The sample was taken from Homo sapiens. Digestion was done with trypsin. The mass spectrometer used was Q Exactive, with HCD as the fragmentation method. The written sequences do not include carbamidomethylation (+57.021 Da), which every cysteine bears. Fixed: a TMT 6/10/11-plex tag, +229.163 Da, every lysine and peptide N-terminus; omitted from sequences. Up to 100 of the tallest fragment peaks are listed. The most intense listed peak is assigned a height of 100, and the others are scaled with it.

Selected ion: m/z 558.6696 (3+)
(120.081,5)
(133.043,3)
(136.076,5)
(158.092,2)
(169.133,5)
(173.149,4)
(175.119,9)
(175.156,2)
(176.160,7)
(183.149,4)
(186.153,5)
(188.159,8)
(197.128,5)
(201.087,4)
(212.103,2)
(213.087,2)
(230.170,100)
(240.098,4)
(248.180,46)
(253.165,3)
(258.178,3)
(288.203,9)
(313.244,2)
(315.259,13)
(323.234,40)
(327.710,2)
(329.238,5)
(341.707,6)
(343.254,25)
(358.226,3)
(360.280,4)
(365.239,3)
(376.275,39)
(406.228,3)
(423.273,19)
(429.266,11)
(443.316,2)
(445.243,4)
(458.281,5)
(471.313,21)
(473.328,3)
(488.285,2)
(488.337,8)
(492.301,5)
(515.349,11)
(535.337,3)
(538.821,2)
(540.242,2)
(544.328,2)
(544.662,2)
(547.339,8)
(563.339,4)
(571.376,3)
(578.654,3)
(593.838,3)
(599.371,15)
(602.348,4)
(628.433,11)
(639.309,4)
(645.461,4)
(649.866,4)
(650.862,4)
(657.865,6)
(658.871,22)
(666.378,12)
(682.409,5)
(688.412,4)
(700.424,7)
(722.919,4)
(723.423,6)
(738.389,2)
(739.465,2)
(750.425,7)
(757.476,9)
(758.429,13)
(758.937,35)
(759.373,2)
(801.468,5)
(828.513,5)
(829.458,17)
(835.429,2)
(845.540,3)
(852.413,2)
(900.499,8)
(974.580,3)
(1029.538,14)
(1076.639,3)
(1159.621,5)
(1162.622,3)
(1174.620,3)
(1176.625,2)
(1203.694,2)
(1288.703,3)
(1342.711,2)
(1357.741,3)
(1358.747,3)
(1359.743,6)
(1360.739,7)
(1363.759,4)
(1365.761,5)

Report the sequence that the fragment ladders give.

Given a precursor m/z of 558.6696 and a charge of 3+, the neutral mass equals 1672.987 Da.

y series, C-terminal residue first, counted from water plus a proton (19.018):
y1 376.275: +357.257 = K(+229.16)
y3 645.461: +269.186 = a gap that may be L/I + R (this step gives no order)
y5 845.540: +200.079 = a gap that may be A + E (this step gives no order)
y6 974.580: +129.040 = E
y8 1203.694: +229.114 = a gap that may be Q + T (this step gives no order)
Interval from the last y ion to the full peptide (MH+): 470.30 = a gap that may be L/I + Q, after taking off the terminal +229.16 (this step gives no order)

The b series is read from the N-terminus and starts from a proton (1.007):
b1 343.254: +342.247 = L/I with the terminal +229.16
b2 471.313: +128.059 = Q
b3 599.371: +128.058 = Q
b4 700.424: +101.053 = T
b5 829.458: +129.034 = E
b6 900.499: +71.041 = A
b7 1029.538: +129.039 = E
Gap from the last b ion to MH+ - H2O: 626.45 = a gap, not read here

Together the steps give LQQTEAE<269.186>K, with each open stretch written as its mass. L is written for L/I.

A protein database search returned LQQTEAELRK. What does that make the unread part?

LR weighs 269.185, for the gap of 269.186.
Peptide mass: 1672.988 Da (calculated).

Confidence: 0.99
Fragment ions:
| m/z | ion |
|---|---|
| 376.28 | y1 +K |
| 645.46 | y3 +LR |
| 323.23 | y3^2 |
| 845.54 | y5 +AE |
| 423.27 | y5^2 |
| 974.58 | y6 +E |
| 1203.69 | y8 +QT |
| 602.35 | y8^2 |
| 666.38 | y9^2 +Q |
| 343.25 | b1 +L |
| 471.31 | b2 +Q |
| 599.37 | b3 +Q |
| 700.42 | b4 +T |
| 829.46 | b5 +E |
| 900.50 | b6 +A |
| 1029.54 | b7 +E |
| 649.87 | b9^2 +LR |
| 515.35 | y2-17 |
| 258.18 | y2-17^2 |
| 628.43 | y3-17 |
| 757.48 | y4-17 |
| 828.51 | y5-17 |
| 593.84 | y8-17^2 |
| 657.87 | y9-17^2 |
| 682.41 | b4-18 |
| 315.26 | a1 |
| 443.32 | a2 |
| 571.38 | a3 |
| 801.47 | a5 |
| 230.17 | whole tag |